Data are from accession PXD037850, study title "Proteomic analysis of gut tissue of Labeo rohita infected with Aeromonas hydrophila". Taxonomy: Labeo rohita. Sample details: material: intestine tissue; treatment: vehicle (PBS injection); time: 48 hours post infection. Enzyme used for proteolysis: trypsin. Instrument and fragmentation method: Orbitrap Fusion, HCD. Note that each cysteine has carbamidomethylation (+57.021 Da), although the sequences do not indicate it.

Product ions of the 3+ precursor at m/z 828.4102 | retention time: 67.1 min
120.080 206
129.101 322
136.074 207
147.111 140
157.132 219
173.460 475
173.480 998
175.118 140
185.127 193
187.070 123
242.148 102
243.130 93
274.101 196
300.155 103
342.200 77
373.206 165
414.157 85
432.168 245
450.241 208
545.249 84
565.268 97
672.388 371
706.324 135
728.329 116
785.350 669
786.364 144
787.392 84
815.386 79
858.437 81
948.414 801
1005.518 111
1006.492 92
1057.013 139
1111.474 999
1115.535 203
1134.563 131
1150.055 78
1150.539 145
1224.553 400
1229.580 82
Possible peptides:
- LAGETTYNEEKIEFADPSLVEK, probability 90%
Modifications: none | Elemental formula: C110H171N25O40 | Error: -1.1 ppm | Intensity explained: 26% | Precursor neutral mass: 2482.209 Da | Order not fixed by the main ion series: L1-A2, T6-I12, F14-D16, P17-E21
Assigned peaks: {"147.111": "y1", "672.388": "y6", "1005.518": "y9", "1134.563": "y10", "1006.492": "y17++", "1057.013": "y18++", "1150.055": "y20++", "185.127": "b2", "242.148": "b3", "129.101": "y1-H2O", "157.132": "a2", "342.200": "internal-LVE", "120.080": "immonium F", "136.074": "immonium Y"}